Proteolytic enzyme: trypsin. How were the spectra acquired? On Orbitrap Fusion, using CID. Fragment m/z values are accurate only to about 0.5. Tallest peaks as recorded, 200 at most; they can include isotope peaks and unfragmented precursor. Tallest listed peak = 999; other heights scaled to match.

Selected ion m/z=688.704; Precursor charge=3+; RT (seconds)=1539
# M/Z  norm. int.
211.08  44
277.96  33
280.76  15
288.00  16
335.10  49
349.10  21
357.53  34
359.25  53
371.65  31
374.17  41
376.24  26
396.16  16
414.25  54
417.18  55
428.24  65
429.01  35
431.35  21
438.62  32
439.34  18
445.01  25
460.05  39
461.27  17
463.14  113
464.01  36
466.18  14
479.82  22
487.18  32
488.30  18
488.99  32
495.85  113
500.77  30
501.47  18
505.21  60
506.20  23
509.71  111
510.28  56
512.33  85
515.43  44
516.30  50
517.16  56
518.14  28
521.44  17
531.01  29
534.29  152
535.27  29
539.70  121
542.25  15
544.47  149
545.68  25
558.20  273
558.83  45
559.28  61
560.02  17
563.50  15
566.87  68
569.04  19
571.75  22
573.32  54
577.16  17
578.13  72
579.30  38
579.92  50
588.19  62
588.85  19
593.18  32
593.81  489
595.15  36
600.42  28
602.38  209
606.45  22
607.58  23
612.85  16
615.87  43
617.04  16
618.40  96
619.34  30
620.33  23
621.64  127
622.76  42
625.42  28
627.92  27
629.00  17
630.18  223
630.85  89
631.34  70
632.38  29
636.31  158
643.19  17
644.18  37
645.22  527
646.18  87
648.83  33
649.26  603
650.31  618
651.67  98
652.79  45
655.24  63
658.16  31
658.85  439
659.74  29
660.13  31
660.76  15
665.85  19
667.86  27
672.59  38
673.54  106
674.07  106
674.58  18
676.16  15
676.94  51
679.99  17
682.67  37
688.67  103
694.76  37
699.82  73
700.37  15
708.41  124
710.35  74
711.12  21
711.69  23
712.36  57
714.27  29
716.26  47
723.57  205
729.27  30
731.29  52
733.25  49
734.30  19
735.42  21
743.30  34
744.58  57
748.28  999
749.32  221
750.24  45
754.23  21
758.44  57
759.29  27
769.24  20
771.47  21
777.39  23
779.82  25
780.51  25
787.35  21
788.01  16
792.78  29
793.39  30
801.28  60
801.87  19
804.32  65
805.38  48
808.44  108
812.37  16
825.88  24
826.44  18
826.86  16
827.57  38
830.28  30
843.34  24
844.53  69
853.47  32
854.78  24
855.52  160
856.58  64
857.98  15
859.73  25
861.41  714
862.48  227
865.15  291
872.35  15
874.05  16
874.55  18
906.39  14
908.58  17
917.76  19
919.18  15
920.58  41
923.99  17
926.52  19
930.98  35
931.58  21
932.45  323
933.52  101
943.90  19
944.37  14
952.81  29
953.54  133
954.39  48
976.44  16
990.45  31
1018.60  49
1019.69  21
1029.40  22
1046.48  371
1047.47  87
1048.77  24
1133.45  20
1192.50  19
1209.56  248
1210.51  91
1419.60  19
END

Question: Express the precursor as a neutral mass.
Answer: With 1.00728 as the proton mass, (m/z − 1.00728) × 3 = 2063.090 Da.

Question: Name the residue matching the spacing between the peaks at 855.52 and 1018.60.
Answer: The match is tyrosine (Y): gap 163.08, residue mass 163.06.

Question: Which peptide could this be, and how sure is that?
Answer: ETGK[+229.1629]PIYNAIVWQC[+57.0215]R
Match probability: 0.99
Other candidates: none

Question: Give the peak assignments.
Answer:
748.28	y5+
861.41	y6+
650.31	b10-H2O++ or b10-NH3++
649.26	y4+
645.22	b4+
593.81	b9-H2O++ or b9-NH3++
658.85	b10++
1046.48	y8+
932.45	y7+
1209.56	y9+
862.48	y6+ isotope
749.32	y5+ isotope
602.38	b9++
855.52	b6+
708.41	b11++
463.14	y3+
509.71	b7++
933.52	y7+ isotope
1210.51	y9+ isotope
1047.47	y8+ isotope
646.18	b4+ isotope
710.35	y11++
856.58	b6+ isotope
1018.60	b7+
335.10	y2+
464.01	y3+ isotope
1019.69	b7+ isotope

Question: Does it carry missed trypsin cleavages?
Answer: None were missed.